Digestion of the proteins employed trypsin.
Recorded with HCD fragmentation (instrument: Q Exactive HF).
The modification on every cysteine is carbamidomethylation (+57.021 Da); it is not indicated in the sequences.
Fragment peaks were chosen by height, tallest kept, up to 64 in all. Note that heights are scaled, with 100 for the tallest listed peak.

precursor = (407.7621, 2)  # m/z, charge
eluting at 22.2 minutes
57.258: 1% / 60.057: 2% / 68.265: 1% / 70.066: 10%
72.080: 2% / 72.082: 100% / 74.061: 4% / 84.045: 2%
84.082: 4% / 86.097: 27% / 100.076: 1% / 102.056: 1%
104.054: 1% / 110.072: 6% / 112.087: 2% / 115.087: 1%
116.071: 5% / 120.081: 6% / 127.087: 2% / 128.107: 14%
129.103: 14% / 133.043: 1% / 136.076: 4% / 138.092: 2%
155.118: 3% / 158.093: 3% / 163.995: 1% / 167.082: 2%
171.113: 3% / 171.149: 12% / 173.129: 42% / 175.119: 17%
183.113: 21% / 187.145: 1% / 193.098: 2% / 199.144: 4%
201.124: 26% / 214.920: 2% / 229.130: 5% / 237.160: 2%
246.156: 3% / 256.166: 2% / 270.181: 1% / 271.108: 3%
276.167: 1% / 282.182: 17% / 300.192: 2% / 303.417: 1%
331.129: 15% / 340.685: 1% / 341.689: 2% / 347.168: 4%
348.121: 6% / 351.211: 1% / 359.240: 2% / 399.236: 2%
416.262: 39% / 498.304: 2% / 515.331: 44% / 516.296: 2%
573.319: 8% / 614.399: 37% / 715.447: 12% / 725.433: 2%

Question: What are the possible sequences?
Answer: VTVVGLAR
Est. probability: 99%

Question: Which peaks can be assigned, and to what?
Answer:
  72.082 immonium V
  74.061 immonium T
  86.097 immonium L/I
  112.087 immonium R-NH3
  158.093 y1-NH3
  171.113 int. GL
  171.149 int. VV-CO
  173.129 a2
  175.119 y1
  183.113 b2-H2O
  199.144 int. VV
  201.124 b2
  229.130 y2-NH3
  246.156 y2
  256.166 int. VVG
  270.181 int. VGL
  282.182 b3-H2O
  300.192 b3
  359.240 y3
  399.236 y4-NH3
  416.262 y4
  498.304 y5-NH3
  515.331 y5
  614.399 y6
  715.447 y7

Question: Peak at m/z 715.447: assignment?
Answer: mz=715.447; ion=y7; description=the last 7 residues (TVVGLAR), charge 1+

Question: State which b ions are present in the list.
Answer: b2 and b3.

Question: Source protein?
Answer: UDP-N-acetylmuramoylalanine--D-glutamate ligase (murD, A0A0S4KQ41), residues 14 to 21.

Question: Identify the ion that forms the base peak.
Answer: The annotation at m/z 72.082 is immonium V, which stands for the immonium ion of valine.